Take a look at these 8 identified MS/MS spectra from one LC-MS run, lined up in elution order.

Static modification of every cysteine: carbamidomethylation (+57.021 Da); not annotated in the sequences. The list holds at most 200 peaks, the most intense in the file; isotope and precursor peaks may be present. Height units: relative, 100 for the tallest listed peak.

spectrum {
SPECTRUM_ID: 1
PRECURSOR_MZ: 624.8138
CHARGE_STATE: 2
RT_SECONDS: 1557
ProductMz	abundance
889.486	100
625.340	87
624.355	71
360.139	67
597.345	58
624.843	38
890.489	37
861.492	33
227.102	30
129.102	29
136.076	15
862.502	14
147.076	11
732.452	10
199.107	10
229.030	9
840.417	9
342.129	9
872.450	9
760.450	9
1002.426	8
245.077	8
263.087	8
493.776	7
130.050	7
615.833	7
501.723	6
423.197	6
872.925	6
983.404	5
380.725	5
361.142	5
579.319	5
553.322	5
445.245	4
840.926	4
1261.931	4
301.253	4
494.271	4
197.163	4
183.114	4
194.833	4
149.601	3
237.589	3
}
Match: KRLAQYEPED
P(correct): 90%
Identified fragments: y2 (263.087) | y3 (360.139) | b6 (760.450) | b6(2+) (380.725) | b7 (889.486) | b7(2+) (445.245) | b8(2+) (493.776) | y2-18 (245.077) | y3-18 (342.129) | b7-17 (872.450) | a6 (732.452) | a7 (861.492) | internal-EP-28 (199.107) | internal-EP (227.102) | imm Y (136.076) | y3 M+1 (361.142) | a7 M+1 (862.502) | b7 M+1 (890.489)

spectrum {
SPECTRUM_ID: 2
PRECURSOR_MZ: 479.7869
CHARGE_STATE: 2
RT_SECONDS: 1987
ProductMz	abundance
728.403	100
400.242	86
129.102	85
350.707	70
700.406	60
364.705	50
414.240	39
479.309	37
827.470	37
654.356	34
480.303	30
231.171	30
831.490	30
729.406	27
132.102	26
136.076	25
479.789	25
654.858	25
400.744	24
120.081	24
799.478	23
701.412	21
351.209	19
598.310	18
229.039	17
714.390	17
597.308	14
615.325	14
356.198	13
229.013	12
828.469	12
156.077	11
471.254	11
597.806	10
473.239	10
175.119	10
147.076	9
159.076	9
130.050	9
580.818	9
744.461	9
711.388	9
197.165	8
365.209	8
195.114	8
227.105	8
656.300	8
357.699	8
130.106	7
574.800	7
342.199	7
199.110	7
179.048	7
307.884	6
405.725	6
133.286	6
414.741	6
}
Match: KDRAGSIVL
P(correct): 90%
Identified fragments: y1 (132.102) | y2 (231.171) | b6 (615.325) | b7 (728.403) | b7(2+) (364.705) | b8 (827.470) | b8(2+) (414.240) | b2-17 (227.105) | b6-18 (597.308) | b7-17 (711.388) | b7-17(2+) (356.198) | b8-17(2+) (405.725) | a7 (700.406) | a8 (799.478) | parent(2+) (479.789) | b7(2+) M+1 (365.209) | b8(2+) M+1 (414.741) | a7 M+1 (701.412) | b7 M+1 (729.406) | b8 M+1 (828.469)

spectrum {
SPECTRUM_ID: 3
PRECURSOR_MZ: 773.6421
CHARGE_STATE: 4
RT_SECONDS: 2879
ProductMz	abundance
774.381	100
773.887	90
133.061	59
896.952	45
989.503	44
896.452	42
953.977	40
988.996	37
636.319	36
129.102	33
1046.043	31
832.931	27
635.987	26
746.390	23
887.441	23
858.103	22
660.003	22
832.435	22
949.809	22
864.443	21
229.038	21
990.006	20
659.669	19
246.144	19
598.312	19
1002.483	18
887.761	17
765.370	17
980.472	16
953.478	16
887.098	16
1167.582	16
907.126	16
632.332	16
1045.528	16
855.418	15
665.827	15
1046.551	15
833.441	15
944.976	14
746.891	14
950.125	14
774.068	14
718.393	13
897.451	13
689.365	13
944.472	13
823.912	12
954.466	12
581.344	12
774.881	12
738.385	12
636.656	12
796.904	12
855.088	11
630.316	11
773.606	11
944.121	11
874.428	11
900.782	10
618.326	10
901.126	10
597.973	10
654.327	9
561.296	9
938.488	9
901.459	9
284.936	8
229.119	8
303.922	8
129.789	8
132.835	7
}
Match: KTAQRADLQNHLDTAQNALQDKQQELN
P(correct): 90%
Identified fragments: y1 (133.061) | y2 (246.144) | y7 (874.428) | y8 (1002.483) | b11(2+) (632.332) | b13(2+) (746.390) | b14(2+) (796.904) | b15(2+) (832.435) | b16(2+) (896.452) | b16(3+) (597.973) | b17(2+) (953.478) | b17(3+) (635.987) | b18(2+) (988.996) | b18(3+) (659.669) | b19(2+) (1045.528) | y2-17 (229.119) | b15-17(2+) (823.912) | b17-18(2+) (944.472) | b18-17(2+) (980.472) | b16(3+) M+1 (598.312) | b17(3+) M+1 (636.319) | b17(3+) M+2 (636.656) | b18(3+) M+1 (660.003) | b13(2+) M+1 (746.891) | b15(2+) M+1 (832.931) | b16(2+) M+1 (896.952) | b16(2+) M+2 (897.451) | b17-18(2+) M+1 (944.976) | b18(2+) M+1 (989.503) | b18(2+) M+2 (990.006)

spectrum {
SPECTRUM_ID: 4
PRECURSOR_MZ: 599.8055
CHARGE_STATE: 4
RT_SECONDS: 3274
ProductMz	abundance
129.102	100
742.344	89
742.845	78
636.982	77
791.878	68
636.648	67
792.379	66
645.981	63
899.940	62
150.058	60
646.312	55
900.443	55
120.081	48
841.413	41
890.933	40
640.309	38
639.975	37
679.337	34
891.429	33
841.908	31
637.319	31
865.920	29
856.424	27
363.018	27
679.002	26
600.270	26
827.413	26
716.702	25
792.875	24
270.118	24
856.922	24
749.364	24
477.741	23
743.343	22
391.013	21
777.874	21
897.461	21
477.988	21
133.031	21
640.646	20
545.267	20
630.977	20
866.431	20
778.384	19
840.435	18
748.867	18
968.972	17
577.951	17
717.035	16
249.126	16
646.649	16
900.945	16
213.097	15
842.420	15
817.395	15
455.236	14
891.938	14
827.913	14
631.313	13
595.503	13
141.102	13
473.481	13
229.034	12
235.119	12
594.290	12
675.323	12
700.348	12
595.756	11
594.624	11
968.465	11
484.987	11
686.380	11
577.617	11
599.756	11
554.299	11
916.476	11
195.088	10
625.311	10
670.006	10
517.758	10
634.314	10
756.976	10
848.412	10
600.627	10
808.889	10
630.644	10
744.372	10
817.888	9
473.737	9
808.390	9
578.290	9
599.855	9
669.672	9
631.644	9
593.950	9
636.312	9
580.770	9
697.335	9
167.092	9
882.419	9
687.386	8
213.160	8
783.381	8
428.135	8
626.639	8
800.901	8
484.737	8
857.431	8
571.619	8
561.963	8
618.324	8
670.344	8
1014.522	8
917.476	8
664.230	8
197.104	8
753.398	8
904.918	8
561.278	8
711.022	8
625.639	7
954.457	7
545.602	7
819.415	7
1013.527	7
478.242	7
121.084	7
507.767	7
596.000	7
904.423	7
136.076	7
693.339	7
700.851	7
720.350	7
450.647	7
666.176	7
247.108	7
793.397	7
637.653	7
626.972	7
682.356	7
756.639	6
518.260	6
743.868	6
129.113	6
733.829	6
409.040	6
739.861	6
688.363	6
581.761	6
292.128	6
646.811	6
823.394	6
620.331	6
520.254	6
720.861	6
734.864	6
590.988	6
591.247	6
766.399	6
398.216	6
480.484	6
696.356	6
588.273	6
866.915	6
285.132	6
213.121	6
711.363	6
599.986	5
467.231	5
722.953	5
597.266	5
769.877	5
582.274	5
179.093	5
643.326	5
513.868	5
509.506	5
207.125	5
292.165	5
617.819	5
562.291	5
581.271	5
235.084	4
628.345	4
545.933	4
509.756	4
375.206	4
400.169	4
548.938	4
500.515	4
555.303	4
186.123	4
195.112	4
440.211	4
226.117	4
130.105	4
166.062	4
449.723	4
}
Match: KYQLSIHEREDSPQSHVLVM
P(correct): 90%
Identified fragments: y1 (150.058) | y2 (249.126) | b2 (292.165) | b11(2+) (700.348) | b11(3+) (467.231) | b12(2+) (743.868) | b14(2+) (856.424) | b15(2+) (899.940) | b16(2+) (968.465) | b16(3+) (645.981) | b17(3+) (679.002) | b18(3+) (716.702) | y7-18(2+) (398.216) | y14-18(2+) (823.394) | b12-18(2+) (734.864) | b13-18(2+) (783.381) | b15-18(2+) (890.933) | imm R (129.113) | imm Y (136.076) | b16(3+) M+1 (646.312) | b16(3+) M+2 (646.649) | b17(3+) M+1 (679.337) | b11(2+) M+1 (700.851) | b18(3+) M+1 (717.035) | b12(2+) M+1 (744.372) | b14(2+) M+1 (856.922) | b14(2+) M+2 (857.431) | b15-18(2+) M+1 (891.429) | b15(2+) M+1 (900.443) | b15(2+) M+2 (900.945) | b16(2+) M+1 (968.972)

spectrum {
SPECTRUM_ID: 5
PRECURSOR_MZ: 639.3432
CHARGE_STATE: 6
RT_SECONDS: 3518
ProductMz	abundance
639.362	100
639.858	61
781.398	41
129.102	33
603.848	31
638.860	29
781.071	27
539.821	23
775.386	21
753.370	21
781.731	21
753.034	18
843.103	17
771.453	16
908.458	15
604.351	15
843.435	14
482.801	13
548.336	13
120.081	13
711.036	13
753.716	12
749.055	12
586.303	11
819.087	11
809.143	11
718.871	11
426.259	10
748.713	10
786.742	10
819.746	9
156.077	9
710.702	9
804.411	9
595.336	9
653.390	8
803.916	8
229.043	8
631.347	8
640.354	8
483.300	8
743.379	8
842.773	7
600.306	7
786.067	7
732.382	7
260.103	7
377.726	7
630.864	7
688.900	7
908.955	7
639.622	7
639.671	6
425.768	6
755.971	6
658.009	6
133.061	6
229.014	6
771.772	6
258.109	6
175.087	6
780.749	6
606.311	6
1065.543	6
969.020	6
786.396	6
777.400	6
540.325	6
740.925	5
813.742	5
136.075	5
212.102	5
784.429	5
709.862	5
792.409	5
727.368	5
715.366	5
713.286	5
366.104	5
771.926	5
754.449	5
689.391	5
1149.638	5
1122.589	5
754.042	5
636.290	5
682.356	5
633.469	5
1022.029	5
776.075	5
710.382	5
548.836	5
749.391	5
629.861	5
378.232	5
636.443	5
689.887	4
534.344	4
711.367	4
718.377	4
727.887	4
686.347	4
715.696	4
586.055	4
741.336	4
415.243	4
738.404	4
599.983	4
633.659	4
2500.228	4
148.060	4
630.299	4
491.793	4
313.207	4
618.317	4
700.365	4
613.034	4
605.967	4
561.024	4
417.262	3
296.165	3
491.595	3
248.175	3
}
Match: KPRTVATPLNQVANPNSAIFGGARPREEVVQKEQE
P(correct): 90%
Identified fragments: y1 (148.060) | y17(3+) (658.009) | y18(2+) (1022.029) | y19(2+) (1065.543) | y19(3+) (710.702) | y20(2+) (1122.589) | y20(3+) (748.713) | y21(3+) (781.071) | y22(3+) (819.087) | y23(3+) (842.773) | b7 (754.449) | b7(2+) (377.726) | b8(2+) (426.259) | b9(2+) (482.801) | b10(2+) (539.821) | b11(2+) (603.848) | b12(2+) (653.390) | b13(2+) (688.900) | y2-18 (258.109) | b11-17(2+) (595.336) | internal-PREEVV (710.382) | imm F (120.081) | b9(2+) M+1 (483.300) | b10(2+) M+1 (540.325) | b11(2+) M+1 (604.351) | y19(3+) M+1 (711.036) | y19(3+) M+2 (711.367) | y20(3+) M+1 (749.055) | y20(3+) M+2 (749.391) | y23(3+) M+1 (843.103) | y23(3+) M+2 (843.435)

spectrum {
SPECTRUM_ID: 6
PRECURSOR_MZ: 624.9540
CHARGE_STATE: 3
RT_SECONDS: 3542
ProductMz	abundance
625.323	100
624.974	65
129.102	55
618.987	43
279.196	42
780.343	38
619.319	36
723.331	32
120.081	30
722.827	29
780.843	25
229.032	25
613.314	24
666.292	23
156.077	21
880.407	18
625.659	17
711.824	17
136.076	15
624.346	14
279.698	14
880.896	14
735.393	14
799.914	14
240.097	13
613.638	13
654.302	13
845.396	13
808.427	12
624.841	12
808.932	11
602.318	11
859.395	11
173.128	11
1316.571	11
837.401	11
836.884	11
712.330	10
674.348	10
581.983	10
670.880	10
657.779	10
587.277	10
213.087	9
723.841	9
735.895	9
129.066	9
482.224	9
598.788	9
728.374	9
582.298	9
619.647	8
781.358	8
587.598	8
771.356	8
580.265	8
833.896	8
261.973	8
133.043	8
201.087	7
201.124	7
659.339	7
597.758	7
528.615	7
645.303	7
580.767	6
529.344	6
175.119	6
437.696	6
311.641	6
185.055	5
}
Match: [Acetyl]-ASLDLPYRCPRCGEH
P(correct): 90%
Identified fragments: y1 (156.077) | y10(2+) (666.292) | y11(2+) (722.827) | y12(2+) (780.343) | y13(2+) (836.884) | y14(2+) (880.407) | b2 (201.087) | b14(2+) (859.395) | y10-17(2+) (657.779) | imm C(cam) (133.043) | imm Y (136.076) | y11(2+) M+1 (723.331) | y12(2+) M+1 (780.843)

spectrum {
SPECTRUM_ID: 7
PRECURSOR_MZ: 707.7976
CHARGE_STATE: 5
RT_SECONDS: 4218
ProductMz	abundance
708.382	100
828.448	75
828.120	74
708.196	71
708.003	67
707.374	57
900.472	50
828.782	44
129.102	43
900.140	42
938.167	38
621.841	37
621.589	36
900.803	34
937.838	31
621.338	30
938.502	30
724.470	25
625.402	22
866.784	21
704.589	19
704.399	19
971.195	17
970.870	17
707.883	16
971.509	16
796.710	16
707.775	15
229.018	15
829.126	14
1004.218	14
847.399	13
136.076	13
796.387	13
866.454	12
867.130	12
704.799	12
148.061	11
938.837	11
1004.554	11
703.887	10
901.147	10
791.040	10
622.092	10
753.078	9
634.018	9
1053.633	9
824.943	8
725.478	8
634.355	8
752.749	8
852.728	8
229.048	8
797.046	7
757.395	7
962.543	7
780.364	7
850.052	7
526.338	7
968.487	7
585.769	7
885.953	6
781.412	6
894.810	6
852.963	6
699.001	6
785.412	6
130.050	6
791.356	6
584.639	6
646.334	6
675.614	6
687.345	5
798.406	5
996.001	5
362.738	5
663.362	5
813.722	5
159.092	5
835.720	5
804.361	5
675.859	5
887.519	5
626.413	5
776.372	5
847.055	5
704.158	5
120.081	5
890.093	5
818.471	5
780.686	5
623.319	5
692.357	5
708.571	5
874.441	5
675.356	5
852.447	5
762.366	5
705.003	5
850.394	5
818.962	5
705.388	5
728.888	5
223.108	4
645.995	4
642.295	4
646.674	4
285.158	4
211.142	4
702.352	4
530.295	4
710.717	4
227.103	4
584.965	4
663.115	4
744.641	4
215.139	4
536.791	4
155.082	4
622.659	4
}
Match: KLGVQVVITDPEKLDQIRQRESDITKERIQ
P(correct): 90%
Identified fragments: y7 (887.519) | y15(3+) (634.018) | y18(3+) (752.749) | y20(3+) (828.120) | y21(3+) (866.454) | y22(3+) (900.140) | y23(3+) (937.838) | y24(3+) (970.870) | b5 (526.338) | b6 (625.402) | b7 (724.470) | b7(2+) (362.738) | b10 (1053.633) | b15(2+) (818.471) | y1-17 (130.050) | y9-17(2+) (536.791) | parent-17(5+) (704.399) | internal-GVQ (285.158) | y15(3+) M+1 (634.355) | b7 M+1 (725.478) | y18(3+) M+1 (753.078) | y20(3+) M+1 (828.448) | y20(3+) M+2 (828.782) | y21(3+) M+1 (866.784) | y22(3+) M+1 (900.472) | y22(3+) M+2 (900.803) | y23(3+) M+1 (938.167) | y23(3+) M+2 (938.502) | y23(3+) M+3 (938.837)

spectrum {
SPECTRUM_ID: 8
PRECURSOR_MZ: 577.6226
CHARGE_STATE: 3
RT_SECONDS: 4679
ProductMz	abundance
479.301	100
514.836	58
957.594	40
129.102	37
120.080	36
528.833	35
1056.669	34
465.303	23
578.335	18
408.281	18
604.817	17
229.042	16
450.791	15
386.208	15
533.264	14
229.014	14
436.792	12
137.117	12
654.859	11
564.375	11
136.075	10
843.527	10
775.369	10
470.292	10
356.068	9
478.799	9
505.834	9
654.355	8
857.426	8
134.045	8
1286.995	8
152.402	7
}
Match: KDAAFQNVLTHVCLD
P(correct): 90%
Identified fragments: y1 (134.045) | y7 (857.426) | b4 (386.208) | b5 (533.264) | b7 (775.369) | b11-17(2+) (604.817) | imm F (120.080)

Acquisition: The biological material was derived from Homo sapiens. For digestion, Lys-N was used. Which instrument and fragmentation? Orbitrap Eclipse and HCD.